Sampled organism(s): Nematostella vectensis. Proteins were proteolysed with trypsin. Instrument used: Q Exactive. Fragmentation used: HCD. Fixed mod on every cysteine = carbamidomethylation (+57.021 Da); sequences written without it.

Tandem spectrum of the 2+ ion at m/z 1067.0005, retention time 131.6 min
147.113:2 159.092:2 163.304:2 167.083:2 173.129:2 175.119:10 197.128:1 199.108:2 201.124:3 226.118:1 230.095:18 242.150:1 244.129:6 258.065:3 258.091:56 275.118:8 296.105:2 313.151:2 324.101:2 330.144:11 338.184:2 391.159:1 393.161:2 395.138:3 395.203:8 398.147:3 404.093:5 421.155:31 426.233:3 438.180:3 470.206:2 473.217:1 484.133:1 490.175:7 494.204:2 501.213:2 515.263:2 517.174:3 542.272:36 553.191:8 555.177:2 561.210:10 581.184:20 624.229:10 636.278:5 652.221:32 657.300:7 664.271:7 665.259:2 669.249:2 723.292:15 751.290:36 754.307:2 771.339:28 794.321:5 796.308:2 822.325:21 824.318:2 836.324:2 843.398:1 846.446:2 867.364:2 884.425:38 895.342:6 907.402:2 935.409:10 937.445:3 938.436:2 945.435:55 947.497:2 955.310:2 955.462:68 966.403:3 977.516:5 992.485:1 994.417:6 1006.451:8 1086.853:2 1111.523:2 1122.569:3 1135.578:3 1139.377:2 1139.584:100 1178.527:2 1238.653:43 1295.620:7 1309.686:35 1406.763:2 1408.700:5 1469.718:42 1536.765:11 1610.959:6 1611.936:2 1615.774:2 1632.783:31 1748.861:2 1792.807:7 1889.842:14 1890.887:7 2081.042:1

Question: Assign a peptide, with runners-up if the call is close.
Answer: SGVPCYCAVALALNDFGYR
P(correct): 99%

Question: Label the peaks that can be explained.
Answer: [(1139.584, "y10+"), (955.462, "y8+"), (258.091, "int PC"), (945.435, "y16++"), (1238.653, "y11+"), (1469.718, "y13+"), (884.425, "y7+"), (751.290, "int PCYCAV"), (542.272, "y4+"), (1309.686, "y12+"), (652.221, "int PCYCA"), (421.155, "int PCY"), (1632.783, "y14+"), (771.339, "y6+"), (581.184, "int PCYC"), (230.095, "int PC-CO"), (175.119, "y1+"), (395.203, "y3+"), (1792.807, "y15+"), (657.300, "y5+"), (664.271, "b6+"), (895.342, "b8+"), (994.417, "b9+"), (244.129, "b3+"), (636.278, "a6+"), (395.138, "int YCA"), (937.445, "y8-H2O+"), (494.204, "int YCAV"), (1178.527, "b11+"), (938.436, "y8-NH3+"), (296.105, "int CY-CO"), (338.184, "y2+"), (754.307, "y6-NH3+"), (324.101, "int CY"), (501.213, "b5+"), (242.150, "int AVA"), (226.118, "b3-H2O+"), (484.133, "int CYC"), (473.217, "a5+"), (197.128, "int VP")]

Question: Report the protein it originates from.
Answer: Nicotinate phosphoribosyltransferase (NEMVEDRAFT_v1g89511, A7RQ43), residues 289 to 307.

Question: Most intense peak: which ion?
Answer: The annotation at m/z 1139.584 is y10+, which stands for the last 10 residues (ALALNDFGYR), charge 1+.

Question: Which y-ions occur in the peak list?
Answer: y1, y2, y3, y4, y5, y6, y7, y8, y10, y11, y12, y13, y14, y15 and y16.